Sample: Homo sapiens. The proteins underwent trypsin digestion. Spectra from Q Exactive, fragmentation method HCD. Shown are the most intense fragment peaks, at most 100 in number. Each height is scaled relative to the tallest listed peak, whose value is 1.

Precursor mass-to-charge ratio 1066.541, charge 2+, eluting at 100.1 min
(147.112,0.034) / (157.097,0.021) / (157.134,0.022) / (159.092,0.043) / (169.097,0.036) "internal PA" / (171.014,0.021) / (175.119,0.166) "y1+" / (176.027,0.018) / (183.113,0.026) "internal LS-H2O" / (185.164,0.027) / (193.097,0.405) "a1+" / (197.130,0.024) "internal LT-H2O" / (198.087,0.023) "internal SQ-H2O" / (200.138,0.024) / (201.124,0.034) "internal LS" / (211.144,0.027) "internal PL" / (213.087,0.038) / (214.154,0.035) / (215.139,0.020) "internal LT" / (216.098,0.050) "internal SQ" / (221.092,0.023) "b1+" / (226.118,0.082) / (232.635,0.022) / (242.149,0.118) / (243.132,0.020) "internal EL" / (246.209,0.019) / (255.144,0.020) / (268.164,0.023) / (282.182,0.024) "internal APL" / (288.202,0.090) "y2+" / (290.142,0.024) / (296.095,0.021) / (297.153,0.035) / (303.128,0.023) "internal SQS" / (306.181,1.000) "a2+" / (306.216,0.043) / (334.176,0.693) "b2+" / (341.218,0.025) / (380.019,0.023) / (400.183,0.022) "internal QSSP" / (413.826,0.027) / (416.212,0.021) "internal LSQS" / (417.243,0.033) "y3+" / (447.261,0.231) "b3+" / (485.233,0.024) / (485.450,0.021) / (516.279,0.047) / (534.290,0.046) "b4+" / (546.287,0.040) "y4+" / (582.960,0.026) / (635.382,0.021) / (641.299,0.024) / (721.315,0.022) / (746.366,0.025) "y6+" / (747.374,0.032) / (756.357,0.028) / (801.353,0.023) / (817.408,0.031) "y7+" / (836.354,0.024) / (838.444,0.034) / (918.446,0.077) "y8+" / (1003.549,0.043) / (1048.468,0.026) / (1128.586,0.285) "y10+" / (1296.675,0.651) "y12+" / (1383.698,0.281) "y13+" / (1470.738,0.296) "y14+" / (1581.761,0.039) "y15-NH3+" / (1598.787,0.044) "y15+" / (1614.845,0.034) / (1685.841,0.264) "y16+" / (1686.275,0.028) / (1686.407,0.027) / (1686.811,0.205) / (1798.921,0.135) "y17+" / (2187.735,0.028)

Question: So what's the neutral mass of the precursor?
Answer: Applying (m/z − 1.00728) × 2 yields 2131.067 Da.

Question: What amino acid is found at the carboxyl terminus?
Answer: Arginine (R).

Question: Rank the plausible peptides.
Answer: [+57.0215]-YLLSQSSPAPLTAAEEELR (85%); else something unlisted (15%)

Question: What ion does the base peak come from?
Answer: The annotation at m/z 306.181 is a2+, which stands for the first 2 residues (YL), charge 1+, minus CO.